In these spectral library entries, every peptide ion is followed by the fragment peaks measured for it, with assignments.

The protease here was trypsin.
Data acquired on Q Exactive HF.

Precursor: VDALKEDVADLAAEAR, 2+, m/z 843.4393
120.081 11
129.102 77
130.085 4
136.076 11
143.117 4
147.112 9
157.133 7 internal AL-CO
175.119 20 y1
185.128 5 internal AL
185.165 9
187.070 4 internal DA
187.106 5 a2
187.143 8
201.124 6
213.159 6
215.102 34 b2
215.137 5
240.133 7
242.184 11 internal LK
244.090 4
246.155 25 y2
258.143 6 a3
286.139 100 b3
300.155 8 internal DAL
353.220 6
371.230 15 a4
373.167 4
375.194 4 y3
399.225 13 b4
442.262 4 internal ALKE
446.238 8 y4
472.235 4
475.217 6
514.246 4
517.272 9 y5
557.290 6
630.355 35 y6
638.348 6 b6-H2O
644.329 25 y12²⁺
645.319 5
656.360 14 b6
700.870 6 y13²⁺
701.354 5
729.438 4
736.390 8 y14²⁺
745.381 16 y7
771.381 10 b7
776.367 4
793.886 5
816.419 44 y8
834.428 6 precursor-H2O²⁺
870.441 4
905.481 14
915.490 28 y9
1004.534 4
1018.508 6
1030.514 48 y10
1032.506 4
1131.560 4
1141.553 9 y11-H2O
1142.533 5 y11-NH3
1159.557 80 y11
1287.652 35 y12
1400.695 4
Conf.: high, 99%

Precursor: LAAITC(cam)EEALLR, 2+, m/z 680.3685
101.071 5
102.055 7 imm(E)
115.086 4
120.080 26
129.102 24
130.086 5
136.075 19
143.117 5
147.112 10
157.133 32 a2
158.091 3 y1-NH3
169.096 3
169.133 4
171.112 6
173.128 5
175.118 28 y1
185.128 47 b2
185.165 5
187.071 3
187.144 7 internal IT-CO
197.127 3 internal IT-H2O
199.070 5
199.180 7 internal LL-CO
200.138 4
201.122 9
211.143 7
215.139 6 internal IT
216.097 4
219.112 3
226.081 15
227.175 5 internal LL
228.134 3
229.117 4
240.133 3
244.092 23
255.144 4
256.164 36 b3
268.164 3 internal AIT-H2O
272.170 100
286.175 4 internal AIT
288.201 5 y2
311.169 8
339.165 9
339.202 3
341.253 5
357.172 7
472.321 5 y4
601.369 8 y5
615.305 4 y11-NH3²⁺
616.316 3
675.338 4
730.410 13 y6
815.421 5
816.420 5
890.438 23 y7
930.444 7
931.458 9
991.483 62 y8
1001.479 5
1002.492 8
1104.569 12 y9
1115.573 3
1175.602 13 y10
1246.624 4
Conf.: high, 99%

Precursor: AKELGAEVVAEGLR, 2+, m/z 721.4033
101.071 6
102.055 8 imm(E)
120.081 31
126.055 6
129.102 100
130.086 11
136.075 36
143.118 8
147.113 25
157.133 15
158.092 8 y1-NH3
159.076 6
171.113 9
173.091 6
173.128 7
175.119 41 y1
183.149 10
185.128 27
185.164 8
187.071 7
197.128 7
199.180 6
200.139 16 b2
201.123 13
215.138 10
228.133 6
229.117 7
240.134 7
260.196 8
272.170 12
286.139 8
294.180 6
311.170 7 b3-H2O
314.170 10
329.182 11 b3
345.222 6 y3
399.224 6 internal AEVV
409.220 7
423.224 6
436.229 86
462.237 7
549.302 10 b11²⁺
619.357 10
644.381 7 y6
686.317 8
698.385 8
699.377 11 b7
703.355 8
704.336 14
743.449 7 y7
755.479 15
827.435 8
872.479 9 y8
883.539 15
943.515 7 y9
984.584 24
1000.540 29 y10
1012.498 6
1013.508 14
1083.658 10
1113.627 16 y11
1126.599 6
1212.698 16
1242.664 18 y12
Conf.: high, 99%

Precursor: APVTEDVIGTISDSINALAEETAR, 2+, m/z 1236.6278
120.081 19
141.102 17 a2
169.097 29 b2
169.133 18
175.119 100 y1
185.129 19
197.128 29
229.117 19
242.150 30
243.132 18
257.125 22
268.166 23 b3
274.187 48
280.165 17 internal PVT-H2O
298.176 19 internal PVT
300.155 33
313.187 17
316.114 16
369.214 15 b4
371.192 27
387.272 45
427.218 22 internal PVTE
429.196 20
445.190 19 internal VTED
458.309 51
476.249 17 y4
500.231 19
542.240 38
557.258 39
571.271 15
586.369 56
595.265 15
599.303 18
605.290 15 y5
613.282 53 b6
641.310 27 internal PVTEDV
642.344 25
670.341 56
676.327 28 y6
684.355 28 a7
687.418 45
694.340 21 b7-H2O
712.351 49 b7
741.390 19
758.456 37
769.413 32
825.442 17 b8
840.452 19
887.496 37
974.493 16 y9
1002.523 21
1059.545 90
1174.607 27 y11
1188.587 47
1301.676 33
1302.676 41
1376.670 46 y13
1430.713 24
1431.718 31
1489.754 20 y14
1544.796 17
1590.802 16 y15
1647.820 70 y16
1760.910 32 y17
Conf.: high, 99%